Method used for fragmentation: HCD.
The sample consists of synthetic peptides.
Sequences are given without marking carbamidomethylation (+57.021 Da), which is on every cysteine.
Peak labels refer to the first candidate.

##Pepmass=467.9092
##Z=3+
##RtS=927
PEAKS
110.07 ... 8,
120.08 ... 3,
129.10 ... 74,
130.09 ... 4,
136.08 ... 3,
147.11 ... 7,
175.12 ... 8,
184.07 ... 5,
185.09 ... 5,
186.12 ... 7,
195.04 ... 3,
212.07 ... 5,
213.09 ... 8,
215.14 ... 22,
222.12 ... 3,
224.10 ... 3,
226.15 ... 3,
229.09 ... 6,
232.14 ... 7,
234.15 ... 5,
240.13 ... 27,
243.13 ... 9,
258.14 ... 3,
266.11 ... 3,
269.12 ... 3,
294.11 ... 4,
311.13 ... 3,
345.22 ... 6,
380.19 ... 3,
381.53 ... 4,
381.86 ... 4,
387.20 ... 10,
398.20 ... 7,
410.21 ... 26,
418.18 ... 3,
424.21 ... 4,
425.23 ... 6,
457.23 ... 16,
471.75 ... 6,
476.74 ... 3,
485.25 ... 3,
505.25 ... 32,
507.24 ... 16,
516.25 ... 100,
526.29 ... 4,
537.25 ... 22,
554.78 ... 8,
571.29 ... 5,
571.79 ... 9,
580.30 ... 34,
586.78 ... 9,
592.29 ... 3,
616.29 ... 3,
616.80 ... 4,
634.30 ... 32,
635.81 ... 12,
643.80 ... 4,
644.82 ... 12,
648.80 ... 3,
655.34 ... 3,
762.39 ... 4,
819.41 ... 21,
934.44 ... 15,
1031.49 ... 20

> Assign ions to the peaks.
175.12 is y1, 185.09 is int(PD-CO), 186.12 is int(GK), 213.09 is int(PD), 215.14 is a2, 226.15 is int(KP), 232.14 is y2, 240.13 is int(EK-H2O), 243.13 is b2, 258.14 is int(EK), 345.22 is y3, 387.20 is y10 3+, 398.20 is int(KPDG), 410.21 is y7 2+, 505.25 is y4, 507.24 is y9-H2O 2+, 516.25 is y9 2+, 571.29 is y10-H2O 2+, 571.79 is y10-NH3 2+, 580.30 is y10 2+, 634.30 is y5, 635.81 is y11-H2O 2+, 644.82 is y11 2+, 762.39 is y6, 819.41 is y7, 934.44 is y8, 1031.49 is y9

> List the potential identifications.
IEKPDGKECLGR
Confidence: near certain